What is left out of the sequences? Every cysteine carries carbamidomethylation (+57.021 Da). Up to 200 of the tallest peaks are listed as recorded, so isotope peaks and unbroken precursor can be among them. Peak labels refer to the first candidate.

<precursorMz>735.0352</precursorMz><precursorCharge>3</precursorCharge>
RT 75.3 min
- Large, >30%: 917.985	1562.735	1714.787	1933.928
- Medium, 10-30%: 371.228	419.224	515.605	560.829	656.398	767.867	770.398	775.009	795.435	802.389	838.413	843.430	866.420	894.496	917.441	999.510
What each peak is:
b4 371.228
y13++ 802.389
y14++ 866.420
y16 1933.928
Peptide call: GVITTQAENM[Oxidation]WIHMDIISK, leaning, 80%; else GVITTQAENMWIHM[Oxidation]DIISK, doubtful, 10%
Too few site-determining ions to place the modification firmly.

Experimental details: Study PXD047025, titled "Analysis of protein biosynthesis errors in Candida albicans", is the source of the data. Sample species: Candida albicans. Digestion was done with trypsin. Acquisition was done on Q Exactive.